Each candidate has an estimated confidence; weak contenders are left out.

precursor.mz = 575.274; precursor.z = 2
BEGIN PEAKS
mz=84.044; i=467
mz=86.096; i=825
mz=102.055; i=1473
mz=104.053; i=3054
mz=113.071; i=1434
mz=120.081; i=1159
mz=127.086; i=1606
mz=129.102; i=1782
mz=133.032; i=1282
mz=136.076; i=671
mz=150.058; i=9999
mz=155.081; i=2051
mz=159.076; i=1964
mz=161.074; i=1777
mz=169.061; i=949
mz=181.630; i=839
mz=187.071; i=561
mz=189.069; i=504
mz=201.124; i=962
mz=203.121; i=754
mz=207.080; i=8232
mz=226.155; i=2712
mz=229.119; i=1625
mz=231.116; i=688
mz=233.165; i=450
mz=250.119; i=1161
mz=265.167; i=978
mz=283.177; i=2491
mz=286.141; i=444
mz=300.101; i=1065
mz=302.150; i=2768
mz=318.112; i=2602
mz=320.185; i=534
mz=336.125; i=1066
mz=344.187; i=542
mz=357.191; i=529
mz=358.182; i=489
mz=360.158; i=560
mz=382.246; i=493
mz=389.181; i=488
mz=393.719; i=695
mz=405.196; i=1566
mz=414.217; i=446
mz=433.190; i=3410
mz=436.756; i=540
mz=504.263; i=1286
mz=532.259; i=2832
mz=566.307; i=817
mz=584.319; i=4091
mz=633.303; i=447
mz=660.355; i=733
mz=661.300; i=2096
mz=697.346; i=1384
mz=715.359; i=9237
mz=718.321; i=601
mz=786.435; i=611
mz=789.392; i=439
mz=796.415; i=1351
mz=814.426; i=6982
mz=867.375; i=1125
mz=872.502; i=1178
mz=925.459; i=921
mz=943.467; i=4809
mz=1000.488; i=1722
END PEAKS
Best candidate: GPKPGFMVEGM [confident]
Monoisotopic mass: 1148.5358 Da; Cleavages seen: 7 of 10; Neutral mass: 1148.533 Da; Peptide ends: one end was not made by the enzyme
Ions assigned: [(150.06, "y1"), (207.08, "y2"), (336.13, "y3"), (867.38, "y8"), (155.08, "b2"), (283.18, "b3"), (584.32, "b6"), (715.36, "b7"), (358.18, "b7(2+)"), (814.43, "b8"), (943.47, "b9"), (1000.49, "b10"), (189.07, "y2-18"), (318.11, "y3-18"), (265.17, "b3-18"), (566.31, "b6-18"), (697.35, "b7-18"), (796.42, "b8-18"), (925.46, "b9-18"), (127.09, "a2"), (786.44, "a8"), (159.08, "internal EG-28"), (169.06, "internal EG-18"), (187.07, "internal EG"), (201.12, "internal VE-28"), (203.12, "internal MV-28"), (226.16, "internal PK"), (229.12, "internal VE"), (231.12, "internal MV"), (286.14, "internal VEG"), (302.15, "internal PGF"), (360.16, "internal MVE"), (433.19, "internal PGFM"), (532.26, "internal PGFMV"), (661.30, "internal PGFMVE"), (84.04, "Imm-E-18"), (102.06, "Imm-E"), (104.05, "Imm-M"), (120.08, "Imm-F")]

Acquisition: The sample analysed here came from Arabidopsis thaliana. Experimental condition: genotype: DCS2 overexpression (YFP tag); treatment: immunoprecipitation bait DCS2 (YFP tag). The peptides come from proteins digested with trypsin. These are HCD spectra acquired on Orbitrap Fusion.